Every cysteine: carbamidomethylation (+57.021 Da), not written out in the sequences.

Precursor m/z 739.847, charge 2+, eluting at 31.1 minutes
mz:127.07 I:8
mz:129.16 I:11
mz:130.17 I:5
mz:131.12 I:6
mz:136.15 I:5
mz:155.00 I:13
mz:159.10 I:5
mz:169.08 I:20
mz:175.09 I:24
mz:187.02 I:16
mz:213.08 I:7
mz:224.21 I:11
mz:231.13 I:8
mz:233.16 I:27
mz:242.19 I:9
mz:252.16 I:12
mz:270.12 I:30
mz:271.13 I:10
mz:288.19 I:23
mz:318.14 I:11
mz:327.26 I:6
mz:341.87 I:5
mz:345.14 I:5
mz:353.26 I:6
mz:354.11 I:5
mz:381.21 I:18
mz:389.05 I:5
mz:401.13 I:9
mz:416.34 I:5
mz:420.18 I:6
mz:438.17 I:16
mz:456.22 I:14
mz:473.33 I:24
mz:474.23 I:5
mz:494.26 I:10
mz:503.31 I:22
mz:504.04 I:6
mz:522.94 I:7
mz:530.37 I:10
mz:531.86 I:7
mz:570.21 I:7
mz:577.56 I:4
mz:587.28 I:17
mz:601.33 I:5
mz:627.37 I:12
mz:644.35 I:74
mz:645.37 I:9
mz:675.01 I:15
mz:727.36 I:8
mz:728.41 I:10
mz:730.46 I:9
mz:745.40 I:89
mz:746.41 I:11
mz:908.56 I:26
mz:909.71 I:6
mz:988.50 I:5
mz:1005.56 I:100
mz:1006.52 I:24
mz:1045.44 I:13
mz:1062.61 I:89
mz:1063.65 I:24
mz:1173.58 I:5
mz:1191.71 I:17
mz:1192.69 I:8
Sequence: EGTEGPYTGNGGALR
Confidence in the match: 0.99
Runners-up: none
Modifications: none
Monoisotopic mass: 1477.6797 Da
Explained intensity: 69%
Observed mass: 1477.679 Da
Residues whose order the peaks leave open: E1-G2, G12-L14
Ions assigned:
175.09	y1
416.34	y4
473.33	y5
587.28	y6
644.35	y7
745.40	y8
908.56	y9
1005.56	y10
503.31	y10 2+
1062.61	y11
531.86	y11 2+
1191.71	y12
187.02	b2
570.21	y6-NH3
627.37	y7-NH3
727.36	y8-H2O
728.41	y8-NH3
522.94	y11-H2O 2+
169.08	b2-H2O
270.12	b3-H2O
1045.44	b11-H2O
159.10	a2
288.19	b3 or y2
456.22	b5-H2O or y5-NH3
136.15	Imm-Y
645.37	y7 13C
746.41	y8 13C
909.71	y9 13C
1063.65	y11 13C
1192.69	y12 13C

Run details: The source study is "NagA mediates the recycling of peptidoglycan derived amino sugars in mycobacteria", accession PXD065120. Source species: Mycolicibacterium smegmatis. Experimental condition: material: whole cells; medium: Middlebrook 7H9; time: mid-exponential phase (OD600 0.8); genotype: wild type. Enzyme used for proteolysis: trypsin. Data acquired on Orbitrap Fusion. Fragment tolerance: 0.5 m/z.